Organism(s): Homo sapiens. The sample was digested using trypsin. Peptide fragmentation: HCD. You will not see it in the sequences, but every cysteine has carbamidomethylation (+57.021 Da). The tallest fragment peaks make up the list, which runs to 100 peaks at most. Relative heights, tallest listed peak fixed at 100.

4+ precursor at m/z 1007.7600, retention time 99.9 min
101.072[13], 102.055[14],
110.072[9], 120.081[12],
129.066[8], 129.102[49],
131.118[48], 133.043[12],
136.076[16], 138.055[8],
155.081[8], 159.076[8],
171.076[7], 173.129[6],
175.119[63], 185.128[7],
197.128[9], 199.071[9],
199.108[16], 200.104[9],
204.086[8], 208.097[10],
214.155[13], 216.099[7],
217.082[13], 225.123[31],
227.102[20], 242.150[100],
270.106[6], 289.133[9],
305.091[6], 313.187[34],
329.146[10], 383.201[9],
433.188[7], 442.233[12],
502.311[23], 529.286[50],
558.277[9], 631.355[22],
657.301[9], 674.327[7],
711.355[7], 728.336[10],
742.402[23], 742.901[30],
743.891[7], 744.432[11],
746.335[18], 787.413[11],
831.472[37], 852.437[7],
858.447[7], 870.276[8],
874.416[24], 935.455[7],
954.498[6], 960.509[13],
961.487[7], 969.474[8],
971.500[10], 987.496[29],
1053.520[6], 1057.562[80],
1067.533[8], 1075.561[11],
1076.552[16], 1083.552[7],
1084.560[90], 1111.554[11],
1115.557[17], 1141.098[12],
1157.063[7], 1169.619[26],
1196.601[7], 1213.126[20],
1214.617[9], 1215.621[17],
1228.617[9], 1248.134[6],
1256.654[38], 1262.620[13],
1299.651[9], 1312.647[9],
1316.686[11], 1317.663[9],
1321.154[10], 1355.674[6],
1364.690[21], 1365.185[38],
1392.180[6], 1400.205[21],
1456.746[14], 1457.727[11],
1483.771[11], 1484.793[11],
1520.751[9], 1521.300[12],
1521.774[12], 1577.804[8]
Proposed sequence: IQAESGCKIQIASESSGIPERPCVLTGTPESIEQAKR via the M+1 peak
P(correct): 90%
Runners-up: -
PTMs: only the fixed ones | Molecular formula: C168H284N50O60S2 | Bond coverage: 24 of 36 | From protein: Far upstream element-binding protein 3 (FUBP3, Q96I24) | Species: Homo sapiens | Neutral mass: 4027.011 Da (M+1 peak) | Order taken from the database: I1-Q2, S5-K8, P19-E20, R21-L25, G27-T28, Q34-K36
Fragment annotation: 242.150 b2+; 1084.560 y19++; 1057.562 y9+; 175.119 y1+; 529.286 y9++; 1365.185 y25++ iso1; 1256.654 y23++; 831.472 y7+; 313.187 b3+; 225.123 b2-NH3+; 987.496 b9+; 1169.619 y21++; 874.416 b8+; 502.311 y4+; 631.355 y5+; 1400.205 y26++; 1364.690 y25++; 1213.126 y22++; 227.102 PE internal; 1215.621 y11+; 1115.557 b10+; 199.108 TP internal; 1456.746 y27++; 102.055 E immonium; 960.509 y8+; 217.082 ES internal; 1262.620 y35+++; 101.072 Q immonium; 214.155 a2+; 1141.098 y20++; 133.043 C(cam) immonium; 442.233 b4+; 1075.561 y19-H2O++; 744.432 y6+; 1316.686 y12+; 971.500 y17++; 1321.154 y24++; 329.146 QAE internal; 199.071 ES-H2O internal; 383.201 PER internal; 558.277 b10++; 289.133 CK internal; 1312.647 y24-NH3++; 1299.651 b12+; 200.104 QA internal; 1520.751 y28++; 1228.617 b11+; 969.474 b9-H2O+; 159.076 AS internal; 433.188 SGCK internal; 185.128 IA internal; 1355.674 y25-H2O++; 305.091 SGC internal; 1248.134 y23-NH3++